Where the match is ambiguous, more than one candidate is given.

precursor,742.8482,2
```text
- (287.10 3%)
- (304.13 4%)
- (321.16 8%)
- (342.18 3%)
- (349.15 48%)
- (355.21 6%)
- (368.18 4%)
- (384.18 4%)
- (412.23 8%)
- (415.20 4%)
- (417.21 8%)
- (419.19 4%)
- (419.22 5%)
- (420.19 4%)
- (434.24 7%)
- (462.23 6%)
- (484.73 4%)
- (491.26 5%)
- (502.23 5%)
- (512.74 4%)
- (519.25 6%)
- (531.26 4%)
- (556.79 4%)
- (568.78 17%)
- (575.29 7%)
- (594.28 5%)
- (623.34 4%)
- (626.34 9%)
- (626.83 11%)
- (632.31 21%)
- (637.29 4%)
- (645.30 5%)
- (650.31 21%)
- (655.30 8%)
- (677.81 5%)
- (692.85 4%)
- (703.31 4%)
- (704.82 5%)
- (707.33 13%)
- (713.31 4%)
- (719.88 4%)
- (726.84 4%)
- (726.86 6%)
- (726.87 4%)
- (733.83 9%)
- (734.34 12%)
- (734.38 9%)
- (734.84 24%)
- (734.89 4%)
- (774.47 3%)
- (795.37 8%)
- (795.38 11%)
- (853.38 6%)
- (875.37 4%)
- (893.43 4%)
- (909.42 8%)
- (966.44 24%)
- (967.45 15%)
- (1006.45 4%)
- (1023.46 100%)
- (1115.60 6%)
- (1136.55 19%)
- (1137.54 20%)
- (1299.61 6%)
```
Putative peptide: ANYLGGNYGYGHAK (confidence 0.99)
Explained intensity: 63%
Cleavages seen: 11 of 13
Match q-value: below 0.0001
Precursor neutral mass: 1483.682 Da
Residues whose order the peaks leave open: H12-K14
Identified fragments:
```text
- (287.10 3%) = ?
- (304.13 4%) = ?
- (321.16 8%) = a3
- (342.18 3%) = ?
- (349.15 48%) = b3
- (355.21 6%) = y3
- (368.18 4%) = ?
- (384.18 4%) = ?
- (412.23 8%) = y4
- (415.20 4%) = ?
- (417.21 8%) = ?
- (419.19 4%) = ?
- (419.22 5%) = ?
- (420.19 4%) = ?
- (434.24 7%) = a4
- (462.23 6%) = b4
- (484.73 4%) = ?
- (491.26 5%) = a5
- (502.23 5%) = b5-NH3
- (512.74 4%) = ?
- (519.25 6%) = b5
- (531.26 4%) = ?
- (556.79 4%) = ?
- (568.78 17%) = y11(2+)
- (575.29 7%) = y5
- (594.28 5%) = ?
- (623.34 4%) = ?
- (626.34 9%) = ?
- (626.83 11%) = ?
- (632.31 21%) = y6
- (637.29 4%) = ?
- (645.30 5%) = ?
- (650.31 21%) = y12(2+)
- (655.30 8%) = ?
- (677.81 5%) = ?
- (692.85 4%) = ?
- (703.31 4%) = ?
- (704.82 5%) = ?
- (707.33 13%) = y13(2+)
- (713.31 4%) = ?
- (719.88 4%) = ?
- (726.84 4%) = ?
- (726.86 6%) = ?
- (726.87 4%) = ?
- (733.83 9%) = precursor-H2O(2+)
- (734.34 12%) = precursor-NH3(2+)
- (734.38 9%) = ?
- (734.84 24%) = ?
- (734.89 4%) = ?
- (774.47 3%) = ?
- (795.37 8%) = y7
- (795.38 11%) = ?
- (853.38 6%) = b8
- (875.37 4%) = ?
- (893.43 4%) = ?
- (909.42 8%) = y8
- (966.44 24%) = y9
- (967.45 15%) = ?
- (1006.45 4%) = ?
- (1023.46 100%) = y10
- (1115.60 6%) = ?
- (1136.55 19%) = y11
- (1137.54 20%) = y11+i
- (1299.61 6%) = y12
```

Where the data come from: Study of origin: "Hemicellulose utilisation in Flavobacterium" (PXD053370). The sample material stems from Flavobacterium sp. F52. The sample: material: whole cells; medium: minimal A medium with glucose. The proteins underwent trypsin digestion. Spectrometer: Orbitrap Fusion.